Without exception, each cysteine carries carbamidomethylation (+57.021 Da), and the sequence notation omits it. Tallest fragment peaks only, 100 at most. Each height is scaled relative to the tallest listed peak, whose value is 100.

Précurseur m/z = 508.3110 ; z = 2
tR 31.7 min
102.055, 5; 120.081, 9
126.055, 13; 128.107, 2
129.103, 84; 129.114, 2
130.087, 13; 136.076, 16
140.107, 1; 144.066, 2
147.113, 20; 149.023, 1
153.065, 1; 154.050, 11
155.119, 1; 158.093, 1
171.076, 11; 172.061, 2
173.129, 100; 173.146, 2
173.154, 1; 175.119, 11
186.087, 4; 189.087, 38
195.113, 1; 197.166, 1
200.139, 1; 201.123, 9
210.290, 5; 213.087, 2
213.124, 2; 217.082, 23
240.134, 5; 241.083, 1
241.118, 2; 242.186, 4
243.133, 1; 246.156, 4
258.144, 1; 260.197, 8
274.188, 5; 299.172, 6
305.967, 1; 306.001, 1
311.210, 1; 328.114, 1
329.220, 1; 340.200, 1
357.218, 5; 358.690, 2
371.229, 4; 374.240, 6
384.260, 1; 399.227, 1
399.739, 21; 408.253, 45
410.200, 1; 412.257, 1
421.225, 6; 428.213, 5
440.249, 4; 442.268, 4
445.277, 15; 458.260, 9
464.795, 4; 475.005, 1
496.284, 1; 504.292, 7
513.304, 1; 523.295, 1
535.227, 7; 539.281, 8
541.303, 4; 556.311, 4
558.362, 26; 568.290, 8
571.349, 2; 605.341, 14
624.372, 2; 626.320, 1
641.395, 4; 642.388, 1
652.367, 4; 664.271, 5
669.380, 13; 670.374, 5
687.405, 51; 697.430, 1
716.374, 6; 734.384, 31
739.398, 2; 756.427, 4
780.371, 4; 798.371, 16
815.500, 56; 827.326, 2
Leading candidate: SIKEIANIK (prob. 99%)
Modifications: none; Molecular formula: C45H82N12O14; Source protein: Riboflavin biosynthesis protein (ribC, Q18BI2); Residues: 6-14; Measured neutral mass: 1014.607 Da
Assigned peaks:
173.129 → a2
129.103 → y1-H2O
815.500 → y7
687.405 → y6
408.253 → y7 2+
558.362 → y5
399.739 → y7-NH3 2+
147.113 → y1
445.277 → y4
130.087 → y1-NH3
458.260 → b4
201.123 → b2
260.197 → y2
299.172 → internal IAN
374.240 → y3
357.218 → y3-NH3
670.374 → y6-NH3
102.055 → immonium E
240.134 → internal KE-H2O
428.213 → internal EIAN
186.087 → internal AN
242.186 → y2-H2O
371.229 → internal IKE
440.249 → b4-H2O
464.795 → y8 2+
442.268 → internal KEIA
756.427 → b7
739.398 → b7-NH3
624.372 → b6-H2O
571.349 → b5
329.220 → b3
412.257 → internal IANI
258.144 → internal KE
158.093 → internal AN-CO
311.210 → b3-H2O
243.133 → internal EI
642.388 → b6

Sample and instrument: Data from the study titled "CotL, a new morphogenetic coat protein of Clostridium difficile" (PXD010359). Taxon: Clostridioides difficile 630. Conditions of this sample: strain: 630; material: spores; extract: total spore proteins, urea 8 M. Proteolysis: trypsin. Instrument: Q Exactive HF (fragmentation by HCD).